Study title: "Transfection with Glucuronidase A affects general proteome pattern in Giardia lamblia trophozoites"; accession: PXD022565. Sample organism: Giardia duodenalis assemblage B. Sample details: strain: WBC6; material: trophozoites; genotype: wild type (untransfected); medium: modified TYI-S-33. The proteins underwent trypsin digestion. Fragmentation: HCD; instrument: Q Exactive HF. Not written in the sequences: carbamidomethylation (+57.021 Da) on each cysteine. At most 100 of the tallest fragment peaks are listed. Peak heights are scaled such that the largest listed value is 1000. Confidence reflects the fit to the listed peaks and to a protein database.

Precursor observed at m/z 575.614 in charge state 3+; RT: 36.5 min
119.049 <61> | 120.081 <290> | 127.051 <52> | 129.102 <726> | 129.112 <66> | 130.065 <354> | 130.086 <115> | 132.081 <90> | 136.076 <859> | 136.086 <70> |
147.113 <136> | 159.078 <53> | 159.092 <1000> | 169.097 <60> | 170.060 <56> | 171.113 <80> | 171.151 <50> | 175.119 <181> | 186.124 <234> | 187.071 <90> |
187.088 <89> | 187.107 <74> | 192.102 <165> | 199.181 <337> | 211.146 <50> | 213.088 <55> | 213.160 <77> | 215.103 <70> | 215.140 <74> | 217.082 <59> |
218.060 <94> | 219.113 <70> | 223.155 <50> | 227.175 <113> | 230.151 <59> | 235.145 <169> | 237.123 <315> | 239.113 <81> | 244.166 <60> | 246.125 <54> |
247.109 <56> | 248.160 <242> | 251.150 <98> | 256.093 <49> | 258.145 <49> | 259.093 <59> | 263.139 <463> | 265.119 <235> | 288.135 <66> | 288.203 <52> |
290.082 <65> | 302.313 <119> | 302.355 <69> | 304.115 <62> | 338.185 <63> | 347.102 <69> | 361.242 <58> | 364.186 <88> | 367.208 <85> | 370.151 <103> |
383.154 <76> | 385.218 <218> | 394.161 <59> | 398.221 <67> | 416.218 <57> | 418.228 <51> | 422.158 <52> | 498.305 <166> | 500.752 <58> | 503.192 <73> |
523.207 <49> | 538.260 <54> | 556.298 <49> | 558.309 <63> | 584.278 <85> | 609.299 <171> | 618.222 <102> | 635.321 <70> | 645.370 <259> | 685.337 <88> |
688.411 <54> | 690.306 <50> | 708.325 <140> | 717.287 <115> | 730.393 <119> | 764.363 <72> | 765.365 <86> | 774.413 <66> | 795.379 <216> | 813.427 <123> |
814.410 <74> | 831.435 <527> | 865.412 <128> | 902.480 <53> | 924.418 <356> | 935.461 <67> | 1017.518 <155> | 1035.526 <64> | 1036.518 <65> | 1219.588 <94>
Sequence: GKTYEEWGEFLHTK, probability 99%
Intensity explained: 44% | Backbone bonds with an ion: 9 of 13 | Protein match: Dynamin GTPase (QR46_4229, A0A132NNZ5) | Organism: Giardia duodenalis | Measured neutral mass: 1723.820 Da
Marked peaks:
120.081 imm(F)
129.102 y1-H2O
130.086 y1-NH3
136.076 imm(Y)
147.113 y1
159.092 imm(W)
169.097 b2-NH3
186.124 b2
230.151 y2-H2O
248.160 y2
367.208 y3-H2O
385.218 y3
394.161 internal-TYE
398.221 internal-FLH
416.218 y7^2
422.158 internal-YEE
498.305 y4
500.752 y8-NH3^2
645.370 y5
690.306 b6-H2O
708.325 b6
774.413 y6
813.427 y7-H2O
814.410 y7-NH3
831.435 y7
1017.518 y8